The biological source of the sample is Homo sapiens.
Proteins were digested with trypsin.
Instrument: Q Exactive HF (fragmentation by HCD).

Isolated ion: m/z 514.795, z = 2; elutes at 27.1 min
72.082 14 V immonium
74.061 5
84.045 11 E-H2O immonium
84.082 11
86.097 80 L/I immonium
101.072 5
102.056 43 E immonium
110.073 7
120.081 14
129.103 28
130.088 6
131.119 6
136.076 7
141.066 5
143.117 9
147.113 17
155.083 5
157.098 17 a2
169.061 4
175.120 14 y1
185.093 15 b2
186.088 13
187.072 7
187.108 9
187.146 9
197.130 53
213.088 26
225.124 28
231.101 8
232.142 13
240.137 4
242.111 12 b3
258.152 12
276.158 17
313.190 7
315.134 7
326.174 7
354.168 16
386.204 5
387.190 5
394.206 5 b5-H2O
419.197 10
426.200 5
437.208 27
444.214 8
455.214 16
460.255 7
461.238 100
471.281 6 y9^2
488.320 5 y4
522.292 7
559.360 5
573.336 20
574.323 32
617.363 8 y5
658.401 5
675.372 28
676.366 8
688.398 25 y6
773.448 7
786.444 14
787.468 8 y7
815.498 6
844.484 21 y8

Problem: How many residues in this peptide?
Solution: A total of 10 residues.

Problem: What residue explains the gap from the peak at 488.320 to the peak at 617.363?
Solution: Gap 129.043: glutamate (E), residue mass 129.043.

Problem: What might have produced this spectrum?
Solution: SPGVAELSLR
Confidence in the match: 99%

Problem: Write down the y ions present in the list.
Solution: y1, y4, y5, y6, y7, y8 and y9.

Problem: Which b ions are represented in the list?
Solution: b2 and b3.

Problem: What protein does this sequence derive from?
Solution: Solute carrier family 22 member 2 (SLC22A2, O15244), residues 53 to 62.